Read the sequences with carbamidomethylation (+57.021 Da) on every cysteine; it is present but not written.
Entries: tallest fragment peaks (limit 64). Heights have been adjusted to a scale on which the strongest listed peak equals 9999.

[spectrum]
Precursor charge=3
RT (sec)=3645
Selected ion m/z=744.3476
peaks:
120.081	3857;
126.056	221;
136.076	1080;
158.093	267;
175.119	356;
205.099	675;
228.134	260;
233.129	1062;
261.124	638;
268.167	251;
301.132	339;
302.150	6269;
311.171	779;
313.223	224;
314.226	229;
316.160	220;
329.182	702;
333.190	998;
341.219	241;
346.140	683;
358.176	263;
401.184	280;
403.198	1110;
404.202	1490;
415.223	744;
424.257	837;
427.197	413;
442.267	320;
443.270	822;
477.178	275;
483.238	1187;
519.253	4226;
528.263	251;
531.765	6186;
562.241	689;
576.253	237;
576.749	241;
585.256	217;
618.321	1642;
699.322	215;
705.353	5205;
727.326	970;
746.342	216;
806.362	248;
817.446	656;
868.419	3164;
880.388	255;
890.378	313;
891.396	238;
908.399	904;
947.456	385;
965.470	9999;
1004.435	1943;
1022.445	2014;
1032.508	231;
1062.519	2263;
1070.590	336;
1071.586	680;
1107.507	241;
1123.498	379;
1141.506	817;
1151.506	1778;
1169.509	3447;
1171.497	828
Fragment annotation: y9 (965.470), y10^2 (531.765), y7 (705.353), y5 (519.253), imm(F) (120.081), b9 (1169.509), y8 (868.419), y10 (1062.519), b8 (1022.445), b8-H2O (1004.435), b9-H2O (1151.506), y6 (618.321), y9^2 (483.238), imm(Y) (136.076), internal PY-CO (233.129), y3 (333.190), b6-H2O (727.326), b7 (908.399), internal HYNF (562.241), b3-H2O (346.140), internal PY (261.124), y9-H2O (947.456), y1 (175.119), internal HY (301.132), b4-H2O (477.178), y1-NH3 (158.093), internal PPY (358.176), b9-NH3^2 (576.749), b9-H2O^2 (576.253), y3-NH3 (316.160), b9^2 (585.256)
Ranking:
#1 ESFMLHYNFPPYSVGETGR 0.99
PTMs: none
Calculated mass: 2230.0153 Da
Error: +2.5 ppm
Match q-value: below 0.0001
From protein: Polyribonucleotide nucleotidyltransferase (pnp, Q57A96)
Stretches of unproven order: E1-Y7, G15-E16, T17-G18

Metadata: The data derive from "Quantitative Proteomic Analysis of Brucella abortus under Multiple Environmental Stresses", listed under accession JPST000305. The specimen is from Brucella abortus. Conditions of this sample: strain: 104-M; material: cells. Proteins were cut into peptides with trypsin. Measured on Q Exactive.